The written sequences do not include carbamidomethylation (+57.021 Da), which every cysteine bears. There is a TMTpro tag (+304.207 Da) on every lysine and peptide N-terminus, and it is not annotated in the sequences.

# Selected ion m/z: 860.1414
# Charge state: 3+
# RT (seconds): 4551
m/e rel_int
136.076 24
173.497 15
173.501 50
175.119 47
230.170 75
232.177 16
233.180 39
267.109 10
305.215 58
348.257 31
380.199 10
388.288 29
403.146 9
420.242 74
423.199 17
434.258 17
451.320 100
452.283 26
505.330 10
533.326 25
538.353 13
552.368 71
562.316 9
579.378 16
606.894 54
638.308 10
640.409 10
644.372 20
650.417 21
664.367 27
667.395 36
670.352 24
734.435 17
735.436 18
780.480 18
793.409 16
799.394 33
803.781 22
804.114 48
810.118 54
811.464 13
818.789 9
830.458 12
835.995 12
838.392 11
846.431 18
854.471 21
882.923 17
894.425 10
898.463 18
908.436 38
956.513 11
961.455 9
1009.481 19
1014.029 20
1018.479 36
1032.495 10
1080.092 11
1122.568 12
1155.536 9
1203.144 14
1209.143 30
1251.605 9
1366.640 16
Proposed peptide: DIMEDTIEDKLDTK
Match confidence: secure, 99%
Other contenders: -
Molecular formula: C93[13C]21H191N19[15N]6O38S | Theoretical neutral mass: 2577.4029 Da | Precursor error: -0.2 ppm | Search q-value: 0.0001 | Protein match: Syntaxin-binding protein 1 (Stxbp1, P61765) | Residues: 484-497 | Organism: Rattus norvegicus | Precursor neutral mass: 2577.402 Da | Order taken from the database: none
Assigned peaks: 451.320 [y1], 552.368 [y2], 667.395 [y3], 780.480 [y4], 606.894 [y5^2+], 835.995 [y9^2+], 1080.092 [y13^2+], 420.242 [b1], 533.326 [b2], 664.367 [b3], 793.409 [b4], 908.436 [b5], 1009.481 [b6], 1122.568 [b7], 1251.605 [b8], 1366.640 [b9], 956.513 [b11^2+], 1014.029 [b12^2+], 505.330 [a2], 854.471 [prec-NH3^3+], 305.215 [whole tag]

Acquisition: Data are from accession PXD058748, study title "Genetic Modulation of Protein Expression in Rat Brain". In terms of species, the sample is from Rattus norvegicus. The sample: material: whole brain. Digestion was done with trypsin. Mass spectrometer Orbitrap Fusion, fragmentation HCD.